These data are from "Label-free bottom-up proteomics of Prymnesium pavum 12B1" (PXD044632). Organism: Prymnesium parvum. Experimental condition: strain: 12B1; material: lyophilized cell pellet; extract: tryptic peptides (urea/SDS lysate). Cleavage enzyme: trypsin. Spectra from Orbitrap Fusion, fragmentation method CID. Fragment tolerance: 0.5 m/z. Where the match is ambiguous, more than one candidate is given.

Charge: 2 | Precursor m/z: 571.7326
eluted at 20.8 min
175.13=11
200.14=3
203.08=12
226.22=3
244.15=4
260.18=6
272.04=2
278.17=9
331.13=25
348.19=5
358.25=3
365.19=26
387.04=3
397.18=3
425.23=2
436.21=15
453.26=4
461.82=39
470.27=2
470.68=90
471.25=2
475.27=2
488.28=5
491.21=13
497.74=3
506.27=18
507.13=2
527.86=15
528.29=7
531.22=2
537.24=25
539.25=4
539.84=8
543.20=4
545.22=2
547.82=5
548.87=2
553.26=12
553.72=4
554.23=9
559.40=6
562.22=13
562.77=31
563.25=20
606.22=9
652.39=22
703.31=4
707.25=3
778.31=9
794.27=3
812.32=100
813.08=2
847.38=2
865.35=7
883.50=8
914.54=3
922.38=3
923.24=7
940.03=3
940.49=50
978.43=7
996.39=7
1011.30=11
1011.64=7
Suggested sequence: MAQC[Carbamidomethyl]DTASMK, 99%
Monoisotopic mass: 1141.4566 Da; Precursor error: -5.2 ppm; Share of listed intensity explained: 74%; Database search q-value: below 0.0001; Protein: TIR domain-containing protein (AB1Y20_014232, A0AB34IFM4)
Assignments:
175.13: a2
203.08: b2
278.17: y2
331.13: b3
348.19: y3-17
365.19: y3
436.21: y4
461.82: y8-18^2
470.68: y8^2
491.21: b4
506.27: y9^2
537.24: y5
562.77: precursor-18^2
606.22: b5
652.39: y6
707.25: b6
778.31: b7
794.27: y7-18
812.32: y7
847.38: b8-18
865.35: b8
922.38: y8-18
940.49: y8
978.43: b9-18
996.39: b9
1011.30: y9